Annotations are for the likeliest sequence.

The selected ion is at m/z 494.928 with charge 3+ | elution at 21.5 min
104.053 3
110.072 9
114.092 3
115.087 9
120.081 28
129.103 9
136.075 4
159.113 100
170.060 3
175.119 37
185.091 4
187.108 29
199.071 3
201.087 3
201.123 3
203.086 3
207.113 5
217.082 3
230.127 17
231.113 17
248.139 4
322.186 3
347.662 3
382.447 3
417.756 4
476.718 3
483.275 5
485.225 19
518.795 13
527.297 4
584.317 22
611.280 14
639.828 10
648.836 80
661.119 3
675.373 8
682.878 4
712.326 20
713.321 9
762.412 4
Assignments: {"104.053": "imm(M)", "110.072": "imm(H)", "159.113": "a(2)", "175.119": "y(1)", "187.108": "b(2)", "203.086": "internal MA", "417.756": "y(7)^2", "483.275": "y(8)^2", "518.795": "y(9)^2", "584.317": "y(10)^2", "639.828": "y(11)-18^2", "648.836": "y(11)^2"}
Best match: SVEMAMAHRVPVR, probability 0.99
PTMs: none; Monoisotopic mass: 1481.7595 Da; Share of listed intensity explained: 59%; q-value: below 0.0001; From protein: Aspartokinase (CCNA_00886, A0A0H3C6R1); Neutral mass: 1481.762 Da

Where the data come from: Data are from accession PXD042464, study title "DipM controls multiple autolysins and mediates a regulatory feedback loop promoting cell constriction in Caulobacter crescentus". The sample was taken from Caulobacter vibrioides. Sample conditions: strain: NA1000 derivative; material: cells; extract: anti-FLAG co-immunoprecipitation after formaldehyde crosslinking. Digestion of the proteins employed trypsin. Which instrument and fragmentation? Q Exactive Plus and HCD.